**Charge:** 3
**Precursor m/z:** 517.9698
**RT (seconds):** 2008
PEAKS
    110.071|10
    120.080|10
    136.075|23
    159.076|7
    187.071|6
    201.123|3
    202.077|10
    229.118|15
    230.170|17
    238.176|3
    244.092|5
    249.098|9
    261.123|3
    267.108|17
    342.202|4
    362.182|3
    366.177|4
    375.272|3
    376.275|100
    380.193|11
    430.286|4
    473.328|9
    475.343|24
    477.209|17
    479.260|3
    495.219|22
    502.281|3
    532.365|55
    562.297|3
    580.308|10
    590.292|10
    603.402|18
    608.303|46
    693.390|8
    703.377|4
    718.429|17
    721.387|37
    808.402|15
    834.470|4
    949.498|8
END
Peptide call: EHLDLILDAGVK[TMT6plex] - almost certain, 99%
Modified residues: a TMT 6/10/11-plex tag on K12
Chemical formula: C67[13C]4H119N16[15N]O21
Error: +0.3 ppm
Share of listed intensity explained: 86%
Peak labels:
110.071 → immonium H
159.076 → internal DA-28
187.071 → internal DA
201.123 → internal LD-28
229.118 → internal LD
230.170 → tag ion
238.176 → y2^2+
244.092 → internal DAG
249.098 → b2-18
267.108 → b2
342.202 → internal LDL
362.182 → b3-18
366.177 → internal HLD
376.275 → y1
380.193 → b3
475.343 → y2
477.209 → b4-18
479.260 → internal HLDL
495.219 → b4
532.365 → y3
580.308 → a5
590.292 → b5-18
603.402 → y4
608.303 → b5
693.390 → a6
703.377 → b6-18
718.429 → y5
721.387 → b6
834.470 → b7
949.498 → b8

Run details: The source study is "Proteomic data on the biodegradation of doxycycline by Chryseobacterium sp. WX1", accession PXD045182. Sample source (organism): Chryseobacterium sp. P567. Recorded for this sample: strain: WX1; material: cells; time: 24 h; medium: doxycycline degradation medium. Digestion of the proteins employed trypsin. These are HCD spectra acquired on Orbitrap Exploris 480.